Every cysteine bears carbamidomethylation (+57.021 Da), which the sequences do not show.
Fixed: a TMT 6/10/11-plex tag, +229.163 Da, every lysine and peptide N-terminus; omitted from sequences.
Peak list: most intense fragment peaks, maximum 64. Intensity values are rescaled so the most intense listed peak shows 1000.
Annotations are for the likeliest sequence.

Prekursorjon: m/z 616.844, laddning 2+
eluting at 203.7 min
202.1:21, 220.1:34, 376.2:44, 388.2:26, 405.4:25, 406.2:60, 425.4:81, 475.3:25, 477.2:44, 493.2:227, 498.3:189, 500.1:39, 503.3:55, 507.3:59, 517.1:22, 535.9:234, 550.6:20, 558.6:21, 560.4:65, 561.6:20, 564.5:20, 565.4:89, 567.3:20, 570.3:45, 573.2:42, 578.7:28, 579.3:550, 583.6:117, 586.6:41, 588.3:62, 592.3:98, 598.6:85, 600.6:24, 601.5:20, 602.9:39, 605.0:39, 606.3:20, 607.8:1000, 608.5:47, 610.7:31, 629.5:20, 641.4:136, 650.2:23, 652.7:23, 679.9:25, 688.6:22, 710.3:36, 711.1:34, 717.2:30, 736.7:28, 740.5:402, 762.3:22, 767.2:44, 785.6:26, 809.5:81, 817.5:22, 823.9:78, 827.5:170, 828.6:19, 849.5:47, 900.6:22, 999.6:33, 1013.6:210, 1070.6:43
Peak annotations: y3+ +GSG 220.1, y4+ +W 406.2, y5+ +S 493.2, y6+ +V 592.3, b4+ 641.4, b5+ +V 740.5, b6+ +S 827.5, b7+ +W 1013.6, b8+ +G 1070.6, y3-H2O+ 202.1, y4-H2O+ 388.2, b6-H2O+ 809.5, p-H2O++ 607.8, b6+ iso1 828.6
Possible identities:
1) LQGIVSWGSG (prob. 99%)
Modified residues: only the fixed ones
Intensity explained: 47%
Cleavage: one end was not made by the enzyme
Order taken from the database: L1-I4, S9-G10

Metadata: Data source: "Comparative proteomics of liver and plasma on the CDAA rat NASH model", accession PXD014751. The specimen is from Rattus norvegicus. Conditions of this sample: strain: Han Wistar (RjHan:WI); time: 12 weeks on diet; diet: CDAA and CSAA animals mixed in one TMT plex. Cleaved with trypsin. Spectra from Orbitrap Fusion Lumos, fragmentation method CID. Low-resolution MS/MS; allow 0.5 m/z on fragment masses.